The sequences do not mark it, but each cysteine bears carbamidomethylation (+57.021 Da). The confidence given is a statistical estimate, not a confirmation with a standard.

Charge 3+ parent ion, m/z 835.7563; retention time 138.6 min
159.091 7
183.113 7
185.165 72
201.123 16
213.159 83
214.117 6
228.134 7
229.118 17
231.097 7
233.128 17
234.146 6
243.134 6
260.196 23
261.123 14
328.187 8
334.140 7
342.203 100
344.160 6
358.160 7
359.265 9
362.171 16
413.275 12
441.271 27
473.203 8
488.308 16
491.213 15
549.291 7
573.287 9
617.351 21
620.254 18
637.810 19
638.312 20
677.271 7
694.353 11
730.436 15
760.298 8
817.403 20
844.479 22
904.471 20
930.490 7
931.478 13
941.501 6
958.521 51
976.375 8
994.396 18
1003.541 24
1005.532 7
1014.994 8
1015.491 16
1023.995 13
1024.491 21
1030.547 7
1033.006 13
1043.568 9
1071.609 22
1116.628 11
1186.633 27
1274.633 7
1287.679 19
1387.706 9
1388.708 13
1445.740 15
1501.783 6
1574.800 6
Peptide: IVEVPYTEEGTTDLNNLEEVLK
Assignment confidence: near certain, 99%
Other possibilities: n/a
Modified residues: none
Molecular formula: C110H177N25O41
Error: -2.5 ppm
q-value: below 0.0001
From protein: Probable glycine dehydrogenase (decarboxylating) subunit 1 (gcvPA, O67193)
Location: 178-199
Species: Aquifex aeolicus
Observed mass: 2504.247 Da
Peak identities: 185.165 a2, 201.123 internal VE-28, 213.159 b2, 228.134 internal LN, 229.118 internal VE, 231.097 internal TE, 233.128 internal PY-28, 243.134 internal LE, 260.196 y2, 261.123 internal PY, 328.187 internal VEV, 342.203 b3, 344.160 internal PYT-18, 358.160 internal EEV, 359.265 y3, 362.171 internal PYT, 413.275 a4, 441.271 b4, 488.308 y4, 491.213 internal PYTE, 617.351 y5, 620.254 internal PYTEE, 730.436 y6, 844.479 y7, 931.478 b8, 941.501 y8-17, 958.521 y8, 1023.995 y18-18^2, 1024.491 y18-17^2, 1033.006 y18^2, 1071.609 y9, 1186.633 y10, 1287.679 y11, 1445.740 y13, 1574.800 y14

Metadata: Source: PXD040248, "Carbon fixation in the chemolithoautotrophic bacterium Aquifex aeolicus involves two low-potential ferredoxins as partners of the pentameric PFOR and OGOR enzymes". The biological source of the sample is Aquifex aeolicus. Sample details: strain: VF5; material: cells; medium: SME mineral medium with thiosulfate under H2/CO2; time: late exponential phase; extract: total protein extract (5% SDS), S-Trap digestion. The digest was prepared with trypsin. Precursors were fragmented using HCD; instrument: Q Exactive.